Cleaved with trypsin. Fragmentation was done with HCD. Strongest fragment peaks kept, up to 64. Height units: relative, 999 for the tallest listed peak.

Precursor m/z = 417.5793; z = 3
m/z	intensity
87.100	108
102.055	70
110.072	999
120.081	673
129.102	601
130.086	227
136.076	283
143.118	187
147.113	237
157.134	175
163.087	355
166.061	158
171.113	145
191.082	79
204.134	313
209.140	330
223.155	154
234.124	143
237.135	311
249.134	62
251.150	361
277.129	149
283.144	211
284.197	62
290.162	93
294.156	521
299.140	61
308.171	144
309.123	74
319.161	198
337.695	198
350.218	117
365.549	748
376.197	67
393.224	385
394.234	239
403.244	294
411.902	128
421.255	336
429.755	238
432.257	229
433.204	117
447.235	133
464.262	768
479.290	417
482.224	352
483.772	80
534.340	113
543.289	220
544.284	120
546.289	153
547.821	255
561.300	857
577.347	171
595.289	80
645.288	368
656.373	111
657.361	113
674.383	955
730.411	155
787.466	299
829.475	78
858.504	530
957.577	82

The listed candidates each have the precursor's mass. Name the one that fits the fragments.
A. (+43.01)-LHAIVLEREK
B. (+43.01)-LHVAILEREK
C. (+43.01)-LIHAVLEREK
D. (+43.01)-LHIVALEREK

Selected: B, (+43.01)-LHVAILEREK.

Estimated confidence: 0.99
Fragment annotation: E immonium at 102.06, H immonium at 110.07, a1 at 129.10, y1-NH3 at 130.09, internal-VA-CO at 143.12, y1 at 147.11, internal-VA at 171.11, internal-HV-CO at 209.14, internal-HV at 237.14, internal-VAI at 284.20, b2 at 294.16, internal-HVA at 308.17, y5²⁺ at 337.70, y9³⁺ at 365.55, b3 at 393.22, y6²⁺ at 394.23, precursor-NH3³⁺ at 411.90, internal-HVAI at 421.26, y7²⁺ at 429.76, y3 at 432.26, b4 at 464.26, y8²⁺ at 479.29, y4-H2O at 543.29, y9²⁺ at 547.82, y4 at 561.30, b5 at 577.35, y5-H2O at 656.37, y5-NH3 at 657.36, y5 at 674.38, y6 at 787.47, y7 at 858.50, y8 at 957.58